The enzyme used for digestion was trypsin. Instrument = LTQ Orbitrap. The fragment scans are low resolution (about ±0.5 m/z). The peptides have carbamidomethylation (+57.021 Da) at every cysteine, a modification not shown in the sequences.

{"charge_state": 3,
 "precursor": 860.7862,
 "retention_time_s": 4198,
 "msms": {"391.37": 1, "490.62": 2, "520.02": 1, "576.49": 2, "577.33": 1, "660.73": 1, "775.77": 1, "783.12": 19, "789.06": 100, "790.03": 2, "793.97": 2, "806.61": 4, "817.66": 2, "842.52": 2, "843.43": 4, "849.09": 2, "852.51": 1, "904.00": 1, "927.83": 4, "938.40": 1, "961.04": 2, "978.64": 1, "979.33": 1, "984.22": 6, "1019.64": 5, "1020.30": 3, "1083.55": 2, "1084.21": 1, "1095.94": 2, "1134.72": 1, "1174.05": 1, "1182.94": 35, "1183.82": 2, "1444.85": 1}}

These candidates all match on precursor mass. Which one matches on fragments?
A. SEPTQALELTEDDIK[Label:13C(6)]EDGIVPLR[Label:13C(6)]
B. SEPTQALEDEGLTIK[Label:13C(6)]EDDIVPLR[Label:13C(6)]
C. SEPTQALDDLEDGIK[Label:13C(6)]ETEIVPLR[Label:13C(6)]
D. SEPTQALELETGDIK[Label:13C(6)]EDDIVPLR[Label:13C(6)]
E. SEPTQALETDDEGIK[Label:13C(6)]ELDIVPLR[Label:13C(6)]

Option: A; peptide: SEPTQALELTEDDIK[Label:13C(6)]EDGIVPLR[Label:13C(6)]. Matched b and y ion counts: 14 for A, 8 for B, 9 for C, 9 for D and 9 for E.

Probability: 0.99
Identified fragments: 806.61 [y14 2+], 927.83 [y16 2+], 984.22 [y17 2+], 1019.64 [y18 2+], 1182.94 [y21 2+], 789.06 [y21 3+], 783.12 [y21-H2O 3+ or y21-NH3 3+]